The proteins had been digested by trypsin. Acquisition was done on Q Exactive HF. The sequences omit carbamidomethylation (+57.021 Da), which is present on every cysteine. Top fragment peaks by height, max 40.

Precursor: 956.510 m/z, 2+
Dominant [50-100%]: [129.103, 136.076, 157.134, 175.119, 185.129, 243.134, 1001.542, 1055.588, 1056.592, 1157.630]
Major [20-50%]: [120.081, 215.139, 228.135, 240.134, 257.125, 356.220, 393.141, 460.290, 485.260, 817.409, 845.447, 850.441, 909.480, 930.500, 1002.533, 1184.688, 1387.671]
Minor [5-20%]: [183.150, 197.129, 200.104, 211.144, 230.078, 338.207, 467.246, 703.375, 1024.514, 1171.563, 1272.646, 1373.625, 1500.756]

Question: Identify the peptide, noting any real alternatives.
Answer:
- AIVQLDDGVAINAGDTLAR 0.99

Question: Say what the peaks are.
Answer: 1001.542 is y10, 175.119 is y1, 157.134 is a2, 185.129 is b2, 1157.630 is y12, 460.290 is y4, 228.135 is internal GVA, 817.409 is y8, 1387.671 is y14, 930.500 is y9, 1272.646 is y13, 703.375 is y7, 1500.756 is y15
Probably mixed in: ELLELEKPLPLPAYER [z=2] - 243.134 is b2, 356.220 is b3, 485.260 is b4, 845.447 is y7, 1055.588 is y9